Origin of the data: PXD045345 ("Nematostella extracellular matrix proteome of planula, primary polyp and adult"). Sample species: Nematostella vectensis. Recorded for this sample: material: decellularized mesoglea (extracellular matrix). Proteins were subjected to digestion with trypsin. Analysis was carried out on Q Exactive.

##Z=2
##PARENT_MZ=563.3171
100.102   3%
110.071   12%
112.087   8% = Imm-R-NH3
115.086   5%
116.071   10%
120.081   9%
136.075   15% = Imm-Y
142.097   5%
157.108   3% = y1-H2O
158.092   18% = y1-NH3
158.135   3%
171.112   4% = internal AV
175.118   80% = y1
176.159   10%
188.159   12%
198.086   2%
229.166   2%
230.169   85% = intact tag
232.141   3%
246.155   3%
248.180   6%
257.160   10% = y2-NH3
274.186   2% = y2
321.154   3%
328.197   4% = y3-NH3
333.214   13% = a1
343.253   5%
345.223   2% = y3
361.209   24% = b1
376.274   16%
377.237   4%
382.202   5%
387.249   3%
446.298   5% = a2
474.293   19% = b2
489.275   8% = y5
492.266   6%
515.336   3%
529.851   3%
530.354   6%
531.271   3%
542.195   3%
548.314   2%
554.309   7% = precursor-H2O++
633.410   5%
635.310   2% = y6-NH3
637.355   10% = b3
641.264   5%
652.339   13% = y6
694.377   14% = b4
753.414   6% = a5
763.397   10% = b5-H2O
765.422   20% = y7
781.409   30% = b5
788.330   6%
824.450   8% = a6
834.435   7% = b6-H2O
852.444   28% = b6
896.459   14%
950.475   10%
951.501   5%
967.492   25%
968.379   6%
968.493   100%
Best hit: [+229.1629]-MLYGSAVR
Conf.: 0.99
PTMs: a TMT 6/10/11-plex tag on the N-terminus | Theoretical neutral mass: 1124.6215 Da | Precursor error: -1.6 ppm | Share of listed intensity explained: 59% | Bond coverage: 7 of 7 | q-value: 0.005